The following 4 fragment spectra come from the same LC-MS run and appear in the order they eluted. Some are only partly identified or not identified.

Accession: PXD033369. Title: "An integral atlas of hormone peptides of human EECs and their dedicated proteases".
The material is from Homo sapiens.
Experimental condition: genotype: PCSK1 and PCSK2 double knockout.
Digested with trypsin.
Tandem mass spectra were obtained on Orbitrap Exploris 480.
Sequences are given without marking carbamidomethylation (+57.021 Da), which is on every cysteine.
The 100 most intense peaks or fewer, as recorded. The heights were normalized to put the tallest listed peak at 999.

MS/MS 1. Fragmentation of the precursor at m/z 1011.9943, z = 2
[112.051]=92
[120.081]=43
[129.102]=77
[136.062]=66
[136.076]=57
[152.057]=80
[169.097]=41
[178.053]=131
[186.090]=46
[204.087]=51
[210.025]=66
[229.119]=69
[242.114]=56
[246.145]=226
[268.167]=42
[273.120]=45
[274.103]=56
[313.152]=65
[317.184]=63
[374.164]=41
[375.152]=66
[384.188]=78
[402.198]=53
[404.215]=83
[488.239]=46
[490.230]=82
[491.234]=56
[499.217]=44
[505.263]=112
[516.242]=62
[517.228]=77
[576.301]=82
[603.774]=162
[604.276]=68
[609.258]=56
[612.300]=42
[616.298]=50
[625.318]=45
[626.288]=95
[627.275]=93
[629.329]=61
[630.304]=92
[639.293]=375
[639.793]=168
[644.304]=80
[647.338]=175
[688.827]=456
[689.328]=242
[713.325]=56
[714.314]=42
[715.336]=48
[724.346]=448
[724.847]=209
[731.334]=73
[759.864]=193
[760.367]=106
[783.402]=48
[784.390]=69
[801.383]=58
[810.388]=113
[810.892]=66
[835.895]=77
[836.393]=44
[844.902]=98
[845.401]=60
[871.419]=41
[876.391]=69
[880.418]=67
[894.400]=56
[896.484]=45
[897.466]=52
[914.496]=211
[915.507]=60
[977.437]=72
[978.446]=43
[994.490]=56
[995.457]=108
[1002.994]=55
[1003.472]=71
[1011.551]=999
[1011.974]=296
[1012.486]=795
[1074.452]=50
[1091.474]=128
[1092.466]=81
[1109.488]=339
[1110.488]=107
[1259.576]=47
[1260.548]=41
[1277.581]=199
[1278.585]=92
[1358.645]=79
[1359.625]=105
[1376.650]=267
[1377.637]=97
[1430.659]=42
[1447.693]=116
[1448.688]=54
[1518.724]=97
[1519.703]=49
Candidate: AGNGGSSLSYTNPAVAATSANL
Confidence: 0.99
Backbone bonds with an ion: 12 of 21
Protein match: Mucin-1 (MUC1, P15941)
Position in protein: 1234-1255
Organism: Homo sapiens
Labelled peaks:
136.076,imm Y
169.097,internal-PA
229.119,y2-NH3+
246.145,y2+
268.167,internal-PAV
273.120,internal-SAN
313.152,internal-TNP
317.184,y3+
384.188,internal-TNPA
404.215,y4+
488.239,y5-NH3+
505.263,y5+
576.301,y6+
626.288,b8-H2O+
627.275,b8-NH3+
629.329,y7-H2O+
630.304,y7-NH3+
644.304,b8+
647.338,y7+
713.325,b9-H2O+
714.314,b9-NH3+
731.334,b9+
876.391,b10-H2O+
894.400,b10+
896.484,y10-H2O+
897.466,y10-NH3+
914.496,y10+
915.507,y10+ 13C
977.437,b11-H2O+
978.446,b11-H2O+ 13C
995.457,b11+
1002.994,precursor-H2O++
1003.472,precursor-NH3++
1091.474,b12-H2O+
1109.488,b12+
1110.488,b12+ 13C
1259.576,b14-H2O+
1260.548,b14-NH3+
1277.581,b14+
1278.585,b14+ 13C
1358.645,b15-H2O+
1359.625,b15-NH3+
1376.650,b15+
1430.659,b16-NH3+
1447.693,b16+
1448.688,b16+ 13C
1518.724,b17+

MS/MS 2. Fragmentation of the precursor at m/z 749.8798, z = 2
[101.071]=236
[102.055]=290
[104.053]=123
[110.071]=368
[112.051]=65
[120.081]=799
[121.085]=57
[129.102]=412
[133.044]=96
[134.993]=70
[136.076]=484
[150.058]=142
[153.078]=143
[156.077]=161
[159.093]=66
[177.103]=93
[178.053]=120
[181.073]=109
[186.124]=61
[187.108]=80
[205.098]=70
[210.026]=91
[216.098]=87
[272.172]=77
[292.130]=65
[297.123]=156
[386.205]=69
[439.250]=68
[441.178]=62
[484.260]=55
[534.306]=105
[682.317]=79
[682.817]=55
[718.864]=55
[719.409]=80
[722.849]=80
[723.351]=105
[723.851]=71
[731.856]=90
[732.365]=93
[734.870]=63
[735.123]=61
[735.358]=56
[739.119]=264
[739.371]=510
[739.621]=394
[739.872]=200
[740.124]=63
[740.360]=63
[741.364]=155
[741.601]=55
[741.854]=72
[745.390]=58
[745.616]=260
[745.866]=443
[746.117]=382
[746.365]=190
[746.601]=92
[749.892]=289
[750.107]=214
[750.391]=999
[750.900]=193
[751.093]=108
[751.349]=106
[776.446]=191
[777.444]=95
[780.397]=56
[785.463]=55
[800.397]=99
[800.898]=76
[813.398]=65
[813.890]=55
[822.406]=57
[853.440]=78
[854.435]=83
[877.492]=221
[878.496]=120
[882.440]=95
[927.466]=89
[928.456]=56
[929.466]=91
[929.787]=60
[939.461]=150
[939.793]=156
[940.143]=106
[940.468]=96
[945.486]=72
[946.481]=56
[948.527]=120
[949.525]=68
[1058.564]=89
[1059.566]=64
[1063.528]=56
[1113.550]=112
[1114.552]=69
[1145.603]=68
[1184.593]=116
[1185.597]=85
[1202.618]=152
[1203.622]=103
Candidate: VSQAGKTLCLSGFM
Confidence: 0.90
Backbone bonds with an ion: 9 of 13
Protein match: Cathepsin D (CTSD, P07339)
Position in protein: 358-371
Organism: Homo sapiens
Labelled peaks:
101.071,imm Q
104.053,imm M
120.081,imm F
121.085,imm F 13C
133.044,imm C(cam)
150.058,y1+
187.108,b2+
292.130,internal-SGF
297.123,y2+
386.205,b4+
441.178,y4+
741.364,precursor-NH3++
785.463,b8+
927.466,b9-H2O+
928.456,b9-NH3+
945.486,b9+
946.481,b9+ 13C
1058.564,b10+
1059.566,b10+ 13C
1113.550,y10+
1114.552,y10+ 13C
1145.603,b11+
1184.593,y11+
1185.597,y11+ 13C
1202.618,b12+
1203.622,b12+ 13C

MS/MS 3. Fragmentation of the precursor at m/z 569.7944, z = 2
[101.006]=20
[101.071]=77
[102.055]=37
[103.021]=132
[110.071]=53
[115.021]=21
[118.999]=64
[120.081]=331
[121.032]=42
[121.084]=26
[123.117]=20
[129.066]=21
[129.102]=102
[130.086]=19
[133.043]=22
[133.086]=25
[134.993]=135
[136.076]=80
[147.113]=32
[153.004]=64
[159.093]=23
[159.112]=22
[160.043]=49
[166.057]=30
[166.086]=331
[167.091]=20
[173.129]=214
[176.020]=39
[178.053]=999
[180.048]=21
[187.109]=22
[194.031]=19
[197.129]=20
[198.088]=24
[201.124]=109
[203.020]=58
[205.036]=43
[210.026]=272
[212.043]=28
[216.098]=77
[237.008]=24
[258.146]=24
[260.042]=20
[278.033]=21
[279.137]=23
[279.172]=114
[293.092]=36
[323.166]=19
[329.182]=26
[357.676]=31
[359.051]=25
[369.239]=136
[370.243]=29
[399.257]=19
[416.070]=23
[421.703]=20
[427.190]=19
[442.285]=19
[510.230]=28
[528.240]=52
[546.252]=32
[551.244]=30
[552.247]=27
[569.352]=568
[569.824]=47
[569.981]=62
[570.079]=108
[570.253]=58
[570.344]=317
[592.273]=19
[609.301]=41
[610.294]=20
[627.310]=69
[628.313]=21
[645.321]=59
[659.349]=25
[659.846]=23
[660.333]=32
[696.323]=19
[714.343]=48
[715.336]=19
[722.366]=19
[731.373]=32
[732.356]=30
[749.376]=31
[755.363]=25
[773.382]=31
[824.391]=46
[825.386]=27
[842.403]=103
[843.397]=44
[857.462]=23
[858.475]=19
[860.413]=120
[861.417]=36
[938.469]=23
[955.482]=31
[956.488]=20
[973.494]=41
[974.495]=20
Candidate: SLGSGGSVSQLF
Confidence: 0.99
Backbone bonds with an ion: 7 of 11
Protein match: Olfactomedin-4 (OLFM4, Q6UX06)
Position in protein: 59-70
Organism: Homo sapiens
Labelled peaks:
101.071,imm Q
120.081,imm F
121.084,imm F 13C
166.086,y1+
167.091,y1+ 13C
173.129,a2+
201.124,b2+
258.146,b3+
279.172,y2+
329.182,internal-SQL
528.240,b7-H2O+
546.252,b7+
627.310,b8-H2O+
628.313,b8-H2O+ 13C
645.321,b8+
714.343,b9-H2O+
732.356,b9+
842.403,b10-H2O+
860.413,b10+
861.417,b10+ 13C
938.469,y10+
955.482,b11-H2O+
956.488,b11-H2O+ 13C
973.494,b11+
974.495,b11+ 13C

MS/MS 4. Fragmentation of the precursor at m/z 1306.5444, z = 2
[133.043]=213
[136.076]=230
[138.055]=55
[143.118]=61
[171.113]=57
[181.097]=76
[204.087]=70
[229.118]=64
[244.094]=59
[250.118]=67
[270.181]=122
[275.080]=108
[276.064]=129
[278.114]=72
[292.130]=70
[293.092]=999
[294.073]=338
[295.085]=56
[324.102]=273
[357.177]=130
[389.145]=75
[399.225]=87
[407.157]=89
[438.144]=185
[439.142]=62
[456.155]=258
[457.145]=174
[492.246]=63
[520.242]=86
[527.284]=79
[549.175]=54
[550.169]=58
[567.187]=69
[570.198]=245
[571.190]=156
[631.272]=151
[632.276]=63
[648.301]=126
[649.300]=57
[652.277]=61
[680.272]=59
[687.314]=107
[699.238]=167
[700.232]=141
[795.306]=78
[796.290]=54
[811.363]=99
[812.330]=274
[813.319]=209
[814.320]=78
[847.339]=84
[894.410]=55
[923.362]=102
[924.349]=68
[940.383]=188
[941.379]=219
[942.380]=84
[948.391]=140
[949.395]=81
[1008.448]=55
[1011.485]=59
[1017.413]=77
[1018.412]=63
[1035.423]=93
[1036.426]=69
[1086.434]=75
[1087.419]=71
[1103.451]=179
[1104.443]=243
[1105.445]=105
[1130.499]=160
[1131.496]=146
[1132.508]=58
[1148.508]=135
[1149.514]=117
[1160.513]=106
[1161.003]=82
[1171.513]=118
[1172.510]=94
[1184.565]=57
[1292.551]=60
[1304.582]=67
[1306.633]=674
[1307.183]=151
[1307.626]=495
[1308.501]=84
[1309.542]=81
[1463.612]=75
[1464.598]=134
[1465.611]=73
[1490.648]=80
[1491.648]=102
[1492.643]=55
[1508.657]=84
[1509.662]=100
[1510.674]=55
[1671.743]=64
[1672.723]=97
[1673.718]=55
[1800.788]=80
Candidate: GIVEQCCTSICSLYQLENYCN at M+1
Confidence: 0.70
Lower-ranked matches: GIVEQCCTSICSLYQ(+0.98)LENYCN 0.05; other 0.25
Either deamidation, or the instrument picked a heavier isotope.
Labelled peaks (best match):
133.043,imm C(cam)
136.076,imm Y
143.118,a2+
171.113,b2+
229.118,internal-VE
244.094,internal-EN
250.118,internal-NY-CO
270.181,b3+
275.080,y2-H2O+
276.064,y2-NH3+
278.114,internal-NY
292.130,internal-YQ
293.092,y2+
324.102,internal-YC
357.177,internal-VEQ
389.145,internal-ENY-H2O
399.225,b4+
407.157,internal-ENY
438.144,y3-H2O+
456.155,y3+
492.246,internal-SLYQ
520.242,internal-LENY
527.284,b5+
567.187,internal-ENYC
570.198,y4+
687.314,b6+
699.238,y5+
795.306,y6-NH3+
812.330,y6+
847.339,b7+
923.362,y7-NH3+
940.383,y7+
941.379,y7+ 13C
942.380,y7+ 13C2
948.391,b8+
949.395,b8+ 13C
1017.413,b9-H2O+
1018.412,b9-H2O+ 13C
1035.423,b9+
1036.426,b9+ 13C
1103.451,y8+
1130.499,b10-H2O+
1131.496,b10-H2O+ 13C
1132.508,b10-H2O+ 13C2
1148.508,b10+
1149.514,b10+ 13C
1490.648,b13-H2O+
1491.648,b13-H2O+ 13C
1492.643,b13-H2O+ 13C2
1508.657,b13+
1509.662,b13+ 13C
1510.674,b13+ 13C2